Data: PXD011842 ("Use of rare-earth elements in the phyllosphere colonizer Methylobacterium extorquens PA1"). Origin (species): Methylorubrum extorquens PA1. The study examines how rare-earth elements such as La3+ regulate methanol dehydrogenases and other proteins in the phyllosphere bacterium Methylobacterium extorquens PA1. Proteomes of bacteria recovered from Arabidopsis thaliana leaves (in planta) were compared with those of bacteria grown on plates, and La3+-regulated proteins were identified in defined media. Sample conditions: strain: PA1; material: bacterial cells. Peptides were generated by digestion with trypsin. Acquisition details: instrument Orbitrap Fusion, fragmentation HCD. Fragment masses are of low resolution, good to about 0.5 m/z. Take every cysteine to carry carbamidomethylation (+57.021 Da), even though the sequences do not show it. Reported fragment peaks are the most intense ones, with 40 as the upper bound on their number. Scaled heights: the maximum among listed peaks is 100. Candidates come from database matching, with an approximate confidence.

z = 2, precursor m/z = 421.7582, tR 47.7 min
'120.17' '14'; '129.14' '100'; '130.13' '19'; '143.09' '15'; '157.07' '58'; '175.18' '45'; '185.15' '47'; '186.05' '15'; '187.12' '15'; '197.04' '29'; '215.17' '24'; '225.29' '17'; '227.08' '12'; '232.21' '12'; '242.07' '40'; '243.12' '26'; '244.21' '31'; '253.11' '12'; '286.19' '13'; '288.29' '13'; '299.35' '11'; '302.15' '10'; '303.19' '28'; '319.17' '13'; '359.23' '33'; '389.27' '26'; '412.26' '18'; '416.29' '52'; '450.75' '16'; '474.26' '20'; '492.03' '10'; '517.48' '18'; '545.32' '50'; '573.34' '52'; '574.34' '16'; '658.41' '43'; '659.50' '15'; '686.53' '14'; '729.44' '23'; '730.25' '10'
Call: LALEIAGR
ID confidence: 99%
Lower-ranked matches: none
Monoisotopic mass: 841.5022 Da | Error: -0.4 ppm | Intensity explained: 41% | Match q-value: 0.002
Assigned peaks: 175.18 is y1, 232.21 is y2, 303.19 is y3, 416.29 is y4, 545.32 is y5, 658.41 is y6, 729.44 is y7, 185.15 is b2, 215.17 is y2-17, 286.19 is y3-17, 157.07 is a2 or y1-18, 659.50 is y6 iso1, 730.25 is y7 iso1